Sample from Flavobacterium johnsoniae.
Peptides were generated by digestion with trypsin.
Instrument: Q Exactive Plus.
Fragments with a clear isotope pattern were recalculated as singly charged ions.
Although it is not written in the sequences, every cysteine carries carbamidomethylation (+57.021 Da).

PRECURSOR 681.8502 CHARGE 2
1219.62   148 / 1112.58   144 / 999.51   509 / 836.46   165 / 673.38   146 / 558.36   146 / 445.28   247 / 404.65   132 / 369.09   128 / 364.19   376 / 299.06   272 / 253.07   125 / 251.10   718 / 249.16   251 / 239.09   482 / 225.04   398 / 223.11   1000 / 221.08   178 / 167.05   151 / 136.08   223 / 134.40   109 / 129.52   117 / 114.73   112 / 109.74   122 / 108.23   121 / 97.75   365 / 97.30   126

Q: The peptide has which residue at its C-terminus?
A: Lysine, symbol K.

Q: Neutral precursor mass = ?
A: 1361.686 Da, obtained as 2 × (m/z − 1.00728).

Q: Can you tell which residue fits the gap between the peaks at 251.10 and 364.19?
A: The distance between the peaks is 113.09, which fits the residue mass of leucine or isoleucine (L/I), 113.08.

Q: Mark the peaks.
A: 136.08 imm(Y), 223.11 a2, 251.10 b2, 364.19 b3, 445.28 y4, 558.36 y5, 673.38 y6, 836.46 y7, 999.51 y8, 1112.58 y9

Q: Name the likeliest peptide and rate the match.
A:
  SYLYYDIANIK - almost certain

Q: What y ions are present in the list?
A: y4, y5, y6, y7, y8 and y9.

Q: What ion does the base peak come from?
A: The signal at m/z 223.11 is annotated a2: the first 2 residues (SY), charge 1+, minus CO.

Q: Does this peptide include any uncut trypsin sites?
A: No, none.